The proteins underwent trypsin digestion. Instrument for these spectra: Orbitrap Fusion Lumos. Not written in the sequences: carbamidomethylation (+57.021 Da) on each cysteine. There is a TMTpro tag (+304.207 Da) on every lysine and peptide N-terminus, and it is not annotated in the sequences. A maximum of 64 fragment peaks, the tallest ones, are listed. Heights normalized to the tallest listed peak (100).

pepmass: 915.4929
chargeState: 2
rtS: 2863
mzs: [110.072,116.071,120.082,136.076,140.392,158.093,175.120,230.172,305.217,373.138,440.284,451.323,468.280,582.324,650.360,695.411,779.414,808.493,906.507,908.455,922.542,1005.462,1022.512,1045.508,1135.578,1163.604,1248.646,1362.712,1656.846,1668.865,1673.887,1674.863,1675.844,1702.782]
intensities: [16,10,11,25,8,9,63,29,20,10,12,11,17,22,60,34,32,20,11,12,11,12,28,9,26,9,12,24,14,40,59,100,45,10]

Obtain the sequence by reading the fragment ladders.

The precursor has m/z 915.4929 and charge 2+, which gives a neutral mass of 1828.971 Da.

The y series goes from the C-terminus, and its starting value is water plus a proton (19.018):
y1 175.120: +156.102 = R
y? 650.360: +475.240 = a gap that this step does not resolve
y? 779.414: +129.054 = E
y? 908.455: +129.041 = E
y? 1022.512: +114.057 = N
y? 1135.578: +113.066 = L/I
y? 1248.646: +113.068 = L/I
Gap between the last y ion and the whole peptide (MH+): 581.33 = a gap (could be N + Y, after taking off the terminal +304.21, in either order)

From a start of one proton (1.007), the b ions read from the N-terminal end:
b1 468.280: +467.273 = Y with the terminal +304.21
b2 582.324: +114.044 = N
b3 695.411: +113.087 = L/I
b4 808.493: +113.082 = L/I
b5 922.542: +114.049 = N

Partial sequence: YNLLNEE{475.240}R. Each L may be isoleucine.

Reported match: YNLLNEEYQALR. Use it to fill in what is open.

475.240 = YQAL (calculated 475.243)
Peptide mass: 1828.964 Da (calculated).

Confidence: 99%
What each peak is:
175.12: y1
650.36: y5
695.41: b3
779.41: y6
1022.51: y8
1135.58: y9
136.08: Y immonium
1362.71: y11
582.32: b2
808.49: b4
305.22: tag ion
468.28: b1
908.46: y7
1005.46: y8-NH3
1248.65: y10
440.28: a1
922.54: b5
373.14: int NEE
158.09: y1-NH3
1163.60: b7-NH3